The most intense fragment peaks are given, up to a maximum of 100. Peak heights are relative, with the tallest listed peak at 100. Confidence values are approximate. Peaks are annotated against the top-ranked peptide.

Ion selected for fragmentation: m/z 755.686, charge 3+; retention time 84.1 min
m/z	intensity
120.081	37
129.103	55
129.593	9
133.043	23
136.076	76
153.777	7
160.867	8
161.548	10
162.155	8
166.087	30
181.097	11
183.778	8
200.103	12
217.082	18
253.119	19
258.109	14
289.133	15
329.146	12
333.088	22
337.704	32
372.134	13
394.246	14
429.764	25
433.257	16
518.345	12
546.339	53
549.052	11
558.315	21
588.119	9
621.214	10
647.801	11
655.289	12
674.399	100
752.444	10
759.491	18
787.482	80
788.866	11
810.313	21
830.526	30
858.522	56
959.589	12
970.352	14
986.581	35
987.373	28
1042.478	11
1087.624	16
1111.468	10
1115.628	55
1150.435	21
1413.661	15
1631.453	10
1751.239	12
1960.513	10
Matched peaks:
166.09: y1
253.12: y2
655.29: y5
987.37: y8
1150.44: y9
433.26: b3
546.34: b4
674.40: b5
337.70: b5++
787.48: b6
394.25: b6++
858.52: b7
429.76: b7++
986.58: b8
1115.63: b9
558.32: b9++
810.31: y7-NH3
518.35: a4
759.49: a6
830.53: a7
1087.62: a9
200.10: internal-AQ
258.11: internal-QE
289.13: internal-C[+57.0215]K
329.15: internal-AQE
333.09: internal-C[+57.0215]GD
120.08: imm(F)
133.04: imm(C(cam))
136.08: imm(Y)
Best candidate: RYILQLAQEYC[+57.0215]GDC[+57.0215]KNSF
Est. probability: 99%
Chemical formula: C98H149N27O31S2
Calculated mass: 2264.0354 Da
Intensity explained: 75%
Backbone bonds with an ion: 11 of 17
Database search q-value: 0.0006

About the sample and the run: Protease for the digest: Asp-N. Precursors were fragmented using HCD; instrument: Orbitrap Exploris 480.